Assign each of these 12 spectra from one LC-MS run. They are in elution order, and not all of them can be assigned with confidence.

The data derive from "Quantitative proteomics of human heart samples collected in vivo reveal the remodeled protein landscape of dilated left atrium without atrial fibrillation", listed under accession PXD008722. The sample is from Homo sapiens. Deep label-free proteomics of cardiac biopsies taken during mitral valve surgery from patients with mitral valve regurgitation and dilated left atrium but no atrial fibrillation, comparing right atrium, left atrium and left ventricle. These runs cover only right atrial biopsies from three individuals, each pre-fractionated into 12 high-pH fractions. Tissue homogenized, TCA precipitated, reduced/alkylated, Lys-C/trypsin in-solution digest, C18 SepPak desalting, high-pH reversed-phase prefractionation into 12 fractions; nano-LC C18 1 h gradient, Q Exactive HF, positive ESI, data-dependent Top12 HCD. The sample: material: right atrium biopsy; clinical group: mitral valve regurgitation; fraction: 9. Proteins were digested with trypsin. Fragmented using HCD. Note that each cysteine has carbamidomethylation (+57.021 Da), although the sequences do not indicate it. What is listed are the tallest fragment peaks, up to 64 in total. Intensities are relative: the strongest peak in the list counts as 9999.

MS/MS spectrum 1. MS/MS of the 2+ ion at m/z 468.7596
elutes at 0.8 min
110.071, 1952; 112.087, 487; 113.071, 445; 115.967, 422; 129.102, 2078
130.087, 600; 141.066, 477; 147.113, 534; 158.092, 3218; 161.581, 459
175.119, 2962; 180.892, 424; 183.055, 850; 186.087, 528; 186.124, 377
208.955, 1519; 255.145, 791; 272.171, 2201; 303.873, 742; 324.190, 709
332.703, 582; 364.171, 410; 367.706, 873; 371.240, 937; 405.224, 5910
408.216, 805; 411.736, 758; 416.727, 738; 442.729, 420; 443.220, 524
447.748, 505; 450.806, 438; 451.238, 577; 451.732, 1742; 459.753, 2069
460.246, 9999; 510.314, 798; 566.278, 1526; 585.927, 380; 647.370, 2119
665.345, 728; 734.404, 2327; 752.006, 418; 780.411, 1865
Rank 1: NASHRVPR
P(correct): 90%
Modifications: none
Molecular formula: C38H65N17O11
Explained intensity: 60%
Bonds covered: 6 of 7
Protein match: Microtubule-associated tumor suppressor 1 (MTUS1, Q9ULD2)
Residues: 596-603
Order not fixed by the main ion series: H4-R5
Peak annotations: 460.25 [p-17(2+)], 158.09 [a_2], 175.12 [y_1], 734.40 [y_6-17], 272.17 [y_2], 647.37 [y_5-17], 459.75 [p-18(2+)], 110.07 [imm. H], 566.28 [b_5], 371.24 [y_3], 367.71 [y_6-17(2+)], 510.31 [y_4-17], 255.15 [y_2-17], 411.74 [y_7(2+)], 665.35 [b_6], 324.19 [y_5-17(2+)], 332.70 [y_5(2+)], 186.09 [b_2], 112.09 [imm. R-17]

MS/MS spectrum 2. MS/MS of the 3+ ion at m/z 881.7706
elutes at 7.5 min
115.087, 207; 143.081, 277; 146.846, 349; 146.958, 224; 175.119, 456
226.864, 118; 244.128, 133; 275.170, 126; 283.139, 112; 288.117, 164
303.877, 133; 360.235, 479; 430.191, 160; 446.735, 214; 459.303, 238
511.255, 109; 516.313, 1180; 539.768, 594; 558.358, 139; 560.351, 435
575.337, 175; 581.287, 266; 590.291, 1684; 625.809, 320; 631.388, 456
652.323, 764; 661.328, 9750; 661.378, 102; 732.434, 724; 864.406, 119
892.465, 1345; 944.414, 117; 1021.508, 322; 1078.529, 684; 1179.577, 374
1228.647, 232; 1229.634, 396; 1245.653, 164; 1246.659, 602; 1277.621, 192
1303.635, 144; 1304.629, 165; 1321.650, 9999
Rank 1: unassigned

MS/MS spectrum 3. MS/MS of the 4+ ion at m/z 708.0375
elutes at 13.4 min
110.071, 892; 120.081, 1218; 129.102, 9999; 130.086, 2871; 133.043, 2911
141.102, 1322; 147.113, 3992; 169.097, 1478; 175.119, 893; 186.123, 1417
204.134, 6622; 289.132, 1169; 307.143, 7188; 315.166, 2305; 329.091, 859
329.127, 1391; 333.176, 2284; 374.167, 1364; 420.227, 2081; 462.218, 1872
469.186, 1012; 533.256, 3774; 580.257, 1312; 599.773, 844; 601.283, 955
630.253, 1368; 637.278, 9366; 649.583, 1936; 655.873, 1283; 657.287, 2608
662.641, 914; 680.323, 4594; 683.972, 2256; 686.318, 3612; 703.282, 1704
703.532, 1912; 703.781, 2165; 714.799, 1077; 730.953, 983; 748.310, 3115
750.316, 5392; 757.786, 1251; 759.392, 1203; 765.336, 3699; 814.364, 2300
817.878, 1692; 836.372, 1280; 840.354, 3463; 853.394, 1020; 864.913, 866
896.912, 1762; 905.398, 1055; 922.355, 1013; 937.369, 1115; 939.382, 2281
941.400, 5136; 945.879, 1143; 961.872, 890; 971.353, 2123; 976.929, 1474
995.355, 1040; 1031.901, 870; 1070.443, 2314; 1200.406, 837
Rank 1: unassigned

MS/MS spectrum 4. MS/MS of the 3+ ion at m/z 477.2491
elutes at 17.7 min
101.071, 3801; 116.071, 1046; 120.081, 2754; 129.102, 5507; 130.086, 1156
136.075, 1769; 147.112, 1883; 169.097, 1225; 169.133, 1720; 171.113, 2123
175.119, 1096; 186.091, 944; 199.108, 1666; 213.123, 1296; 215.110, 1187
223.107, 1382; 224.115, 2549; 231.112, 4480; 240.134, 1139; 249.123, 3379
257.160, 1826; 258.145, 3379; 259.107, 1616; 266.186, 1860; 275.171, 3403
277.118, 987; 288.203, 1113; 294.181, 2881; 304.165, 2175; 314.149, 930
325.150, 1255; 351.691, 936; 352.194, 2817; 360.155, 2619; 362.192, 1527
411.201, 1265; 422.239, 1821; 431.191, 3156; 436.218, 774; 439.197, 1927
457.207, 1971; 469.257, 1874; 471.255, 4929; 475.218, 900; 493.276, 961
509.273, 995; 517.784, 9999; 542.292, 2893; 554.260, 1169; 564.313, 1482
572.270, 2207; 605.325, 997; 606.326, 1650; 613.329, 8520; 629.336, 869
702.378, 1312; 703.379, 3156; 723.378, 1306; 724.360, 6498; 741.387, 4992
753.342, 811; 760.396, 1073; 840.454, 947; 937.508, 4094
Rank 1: none found

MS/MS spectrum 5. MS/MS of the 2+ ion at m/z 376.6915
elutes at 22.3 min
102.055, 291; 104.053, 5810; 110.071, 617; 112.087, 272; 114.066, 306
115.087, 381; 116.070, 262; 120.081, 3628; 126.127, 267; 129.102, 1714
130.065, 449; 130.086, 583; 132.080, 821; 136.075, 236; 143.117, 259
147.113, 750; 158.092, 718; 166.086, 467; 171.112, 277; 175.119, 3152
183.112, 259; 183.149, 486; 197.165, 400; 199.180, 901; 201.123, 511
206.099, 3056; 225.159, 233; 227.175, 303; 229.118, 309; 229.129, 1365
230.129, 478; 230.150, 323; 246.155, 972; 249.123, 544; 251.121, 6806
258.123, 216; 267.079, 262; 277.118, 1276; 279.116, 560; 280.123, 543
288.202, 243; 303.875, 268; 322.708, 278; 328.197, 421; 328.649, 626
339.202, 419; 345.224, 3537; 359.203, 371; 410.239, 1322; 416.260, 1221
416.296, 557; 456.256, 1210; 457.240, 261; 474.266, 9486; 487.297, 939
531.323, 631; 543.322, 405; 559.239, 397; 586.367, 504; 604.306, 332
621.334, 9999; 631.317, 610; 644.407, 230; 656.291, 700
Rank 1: unassigned

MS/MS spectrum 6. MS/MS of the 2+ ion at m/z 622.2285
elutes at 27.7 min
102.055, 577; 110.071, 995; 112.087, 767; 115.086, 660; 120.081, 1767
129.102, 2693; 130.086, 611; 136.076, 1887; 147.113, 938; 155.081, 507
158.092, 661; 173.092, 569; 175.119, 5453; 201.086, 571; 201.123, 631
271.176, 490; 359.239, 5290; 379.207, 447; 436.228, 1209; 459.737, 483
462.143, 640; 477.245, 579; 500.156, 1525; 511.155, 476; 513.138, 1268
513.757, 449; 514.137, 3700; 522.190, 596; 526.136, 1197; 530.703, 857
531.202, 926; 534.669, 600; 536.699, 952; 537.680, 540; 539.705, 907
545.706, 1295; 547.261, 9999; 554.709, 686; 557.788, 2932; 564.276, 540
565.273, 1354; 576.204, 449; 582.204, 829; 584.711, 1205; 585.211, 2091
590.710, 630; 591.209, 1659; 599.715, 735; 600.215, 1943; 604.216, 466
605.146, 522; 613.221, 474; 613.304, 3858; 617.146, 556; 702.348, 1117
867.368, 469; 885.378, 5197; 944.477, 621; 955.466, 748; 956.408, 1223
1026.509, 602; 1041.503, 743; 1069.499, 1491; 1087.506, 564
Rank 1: no peptide assigned

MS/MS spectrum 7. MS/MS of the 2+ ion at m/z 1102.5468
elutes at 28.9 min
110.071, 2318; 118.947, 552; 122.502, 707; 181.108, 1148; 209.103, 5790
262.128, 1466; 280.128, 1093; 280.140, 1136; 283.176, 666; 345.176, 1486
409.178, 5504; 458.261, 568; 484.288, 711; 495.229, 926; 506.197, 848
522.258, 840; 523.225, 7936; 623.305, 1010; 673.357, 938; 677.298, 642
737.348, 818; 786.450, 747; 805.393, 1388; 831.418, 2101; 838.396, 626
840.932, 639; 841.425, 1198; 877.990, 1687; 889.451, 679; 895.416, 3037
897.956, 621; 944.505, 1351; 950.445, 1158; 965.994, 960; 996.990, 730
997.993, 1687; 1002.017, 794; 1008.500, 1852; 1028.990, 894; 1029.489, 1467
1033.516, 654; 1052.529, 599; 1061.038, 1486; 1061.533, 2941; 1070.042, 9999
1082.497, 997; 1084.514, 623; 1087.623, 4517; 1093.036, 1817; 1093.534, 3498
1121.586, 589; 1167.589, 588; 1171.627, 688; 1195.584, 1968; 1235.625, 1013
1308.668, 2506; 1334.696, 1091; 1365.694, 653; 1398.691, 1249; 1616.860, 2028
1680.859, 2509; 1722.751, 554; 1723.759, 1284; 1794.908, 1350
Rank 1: no reliable match

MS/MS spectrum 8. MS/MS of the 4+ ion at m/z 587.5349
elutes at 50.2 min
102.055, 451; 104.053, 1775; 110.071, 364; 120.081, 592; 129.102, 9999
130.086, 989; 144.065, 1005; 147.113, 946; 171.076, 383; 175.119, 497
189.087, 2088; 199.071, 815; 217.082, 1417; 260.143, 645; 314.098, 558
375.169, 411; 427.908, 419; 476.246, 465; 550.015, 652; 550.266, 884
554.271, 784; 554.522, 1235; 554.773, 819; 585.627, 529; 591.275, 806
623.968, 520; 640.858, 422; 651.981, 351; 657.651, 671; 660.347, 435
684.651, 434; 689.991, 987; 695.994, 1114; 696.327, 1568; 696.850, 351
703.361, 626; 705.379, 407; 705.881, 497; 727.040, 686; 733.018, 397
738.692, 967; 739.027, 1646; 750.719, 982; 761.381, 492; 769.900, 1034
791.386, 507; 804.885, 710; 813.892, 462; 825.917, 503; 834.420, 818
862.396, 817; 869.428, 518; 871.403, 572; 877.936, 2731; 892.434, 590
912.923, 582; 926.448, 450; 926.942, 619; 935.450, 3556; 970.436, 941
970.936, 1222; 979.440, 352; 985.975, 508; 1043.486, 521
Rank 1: no reliable match

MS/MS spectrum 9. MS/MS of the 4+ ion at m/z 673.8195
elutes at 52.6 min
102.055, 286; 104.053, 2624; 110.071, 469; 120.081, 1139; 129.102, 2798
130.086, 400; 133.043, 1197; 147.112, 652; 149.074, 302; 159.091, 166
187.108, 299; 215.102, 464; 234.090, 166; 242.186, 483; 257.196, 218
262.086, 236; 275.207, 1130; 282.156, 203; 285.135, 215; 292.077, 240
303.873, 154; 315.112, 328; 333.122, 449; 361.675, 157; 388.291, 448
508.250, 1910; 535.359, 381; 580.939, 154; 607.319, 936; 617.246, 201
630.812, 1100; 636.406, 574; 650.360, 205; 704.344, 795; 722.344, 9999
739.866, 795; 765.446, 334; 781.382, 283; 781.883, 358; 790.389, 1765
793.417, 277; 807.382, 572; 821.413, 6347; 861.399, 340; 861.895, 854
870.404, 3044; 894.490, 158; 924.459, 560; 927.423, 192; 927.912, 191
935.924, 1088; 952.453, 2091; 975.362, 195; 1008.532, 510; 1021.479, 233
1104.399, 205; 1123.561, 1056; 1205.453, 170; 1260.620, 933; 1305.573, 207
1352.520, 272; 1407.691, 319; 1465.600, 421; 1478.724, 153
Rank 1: unidentified

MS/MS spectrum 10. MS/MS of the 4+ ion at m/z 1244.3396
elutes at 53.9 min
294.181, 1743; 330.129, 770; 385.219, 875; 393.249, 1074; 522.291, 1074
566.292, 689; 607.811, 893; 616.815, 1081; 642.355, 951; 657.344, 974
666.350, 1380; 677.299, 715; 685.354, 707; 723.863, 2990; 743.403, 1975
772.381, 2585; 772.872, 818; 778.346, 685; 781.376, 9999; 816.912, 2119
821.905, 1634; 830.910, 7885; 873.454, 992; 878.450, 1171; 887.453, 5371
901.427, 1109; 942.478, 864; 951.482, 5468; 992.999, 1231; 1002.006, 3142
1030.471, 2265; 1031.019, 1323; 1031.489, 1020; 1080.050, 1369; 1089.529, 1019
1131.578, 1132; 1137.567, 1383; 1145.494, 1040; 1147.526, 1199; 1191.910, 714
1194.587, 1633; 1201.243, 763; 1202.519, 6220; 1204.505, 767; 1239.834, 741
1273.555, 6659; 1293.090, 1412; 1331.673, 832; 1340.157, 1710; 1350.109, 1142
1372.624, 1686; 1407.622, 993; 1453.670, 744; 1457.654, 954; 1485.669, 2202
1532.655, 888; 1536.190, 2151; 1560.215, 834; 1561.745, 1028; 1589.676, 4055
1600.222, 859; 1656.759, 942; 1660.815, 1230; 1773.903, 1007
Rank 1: no confident match

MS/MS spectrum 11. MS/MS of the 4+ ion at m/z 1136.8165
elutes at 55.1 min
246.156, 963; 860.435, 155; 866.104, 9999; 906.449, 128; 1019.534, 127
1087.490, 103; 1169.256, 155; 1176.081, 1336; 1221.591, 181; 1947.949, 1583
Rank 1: no reliable match

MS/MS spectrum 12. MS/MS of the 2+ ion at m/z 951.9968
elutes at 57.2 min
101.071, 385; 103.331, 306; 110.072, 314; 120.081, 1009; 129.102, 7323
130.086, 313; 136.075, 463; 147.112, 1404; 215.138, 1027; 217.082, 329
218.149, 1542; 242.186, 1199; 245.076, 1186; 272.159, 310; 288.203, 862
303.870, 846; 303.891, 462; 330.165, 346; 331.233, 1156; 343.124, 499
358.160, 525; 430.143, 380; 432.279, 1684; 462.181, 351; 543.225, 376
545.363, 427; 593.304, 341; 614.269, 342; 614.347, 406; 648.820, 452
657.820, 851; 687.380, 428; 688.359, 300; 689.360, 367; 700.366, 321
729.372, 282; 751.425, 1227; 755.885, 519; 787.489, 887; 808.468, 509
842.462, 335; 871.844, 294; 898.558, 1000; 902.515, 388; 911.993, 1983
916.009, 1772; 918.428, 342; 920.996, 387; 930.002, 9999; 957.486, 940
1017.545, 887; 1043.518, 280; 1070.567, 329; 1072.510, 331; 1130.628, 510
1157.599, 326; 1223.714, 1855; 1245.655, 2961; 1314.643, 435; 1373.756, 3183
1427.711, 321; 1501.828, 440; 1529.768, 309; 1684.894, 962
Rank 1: not identified